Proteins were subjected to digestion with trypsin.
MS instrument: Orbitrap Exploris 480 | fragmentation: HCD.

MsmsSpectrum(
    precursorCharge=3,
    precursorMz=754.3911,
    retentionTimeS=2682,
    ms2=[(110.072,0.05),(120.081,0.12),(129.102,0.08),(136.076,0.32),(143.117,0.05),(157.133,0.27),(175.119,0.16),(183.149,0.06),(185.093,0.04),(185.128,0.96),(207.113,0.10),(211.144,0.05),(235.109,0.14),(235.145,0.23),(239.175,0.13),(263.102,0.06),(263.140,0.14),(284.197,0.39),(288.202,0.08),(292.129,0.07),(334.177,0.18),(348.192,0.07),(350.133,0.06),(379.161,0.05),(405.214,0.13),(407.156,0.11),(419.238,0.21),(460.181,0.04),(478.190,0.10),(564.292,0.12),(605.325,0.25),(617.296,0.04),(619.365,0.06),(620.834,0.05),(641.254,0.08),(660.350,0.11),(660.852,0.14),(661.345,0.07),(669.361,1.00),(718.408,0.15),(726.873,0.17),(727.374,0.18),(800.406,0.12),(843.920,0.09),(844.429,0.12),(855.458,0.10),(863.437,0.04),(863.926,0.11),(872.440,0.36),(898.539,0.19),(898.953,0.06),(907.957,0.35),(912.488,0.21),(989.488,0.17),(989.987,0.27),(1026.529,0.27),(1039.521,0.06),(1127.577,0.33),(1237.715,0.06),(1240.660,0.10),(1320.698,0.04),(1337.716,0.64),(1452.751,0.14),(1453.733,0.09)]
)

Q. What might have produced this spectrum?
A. IAVYAGSFDPLTNGHLWMIR (confidence 99%)

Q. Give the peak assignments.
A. 175.12 y1 | 288.20 y2 | 605.33 y4 | 718.41 y5 | 855.46 y6 | 912.49 y7 | 1026.53 y8 | 1127.58 y9 | 564.29 y9++ | 1240.66 y10 | 620.83 y10++ | 1337.72 y11 | 669.36 y11++ | 1452.75 y12 | 726.87 y12++ | 800.41 y13++ | 843.92 y14++ | 872.44 y15++ | 907.96 y16++ | 989.49 y17++ | 185.13 b2 | 284.20 b3 | 1320.70 y11-NH3 | 660.35 y11-H2O++ | 660.85 y11-NH3++ | 863.44 y15-H2O++ | 863.93 y15-NH3++ | 898.95 y16-H2O++ | 157.13 a2 | 183.15 internal PL-CO | 207.11 internal YA-CO | 211.14 internal PL | 235.11 internal YA | 235.15 internal VY-CO | 263.10 internal FD | 263.14 internal VY | 292.13 internal YAG | 334.18 internal AVY | 350.13 internal SFD | 379.16 internal YAGS | 405.21 internal AVYA | 407.16 internal GSFD | 110.07 H immonium | 120.08 F immonium | 136.08 Y immonium | 727.37 y12++ isotope | 844.43 y14++ isotope | 989.99 y17++ isotope

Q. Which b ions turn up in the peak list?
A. b2 and b3.

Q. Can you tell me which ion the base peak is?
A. The ion y11++ accounts for m/z 669.361: the last 11 residues (PLTNGHLWMIR), charge 2+.

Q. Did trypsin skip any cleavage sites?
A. The peptide contains none.

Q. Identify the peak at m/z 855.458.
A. m/z 855.458: y6, the last 6 residues (HLWMIR), charge 1+.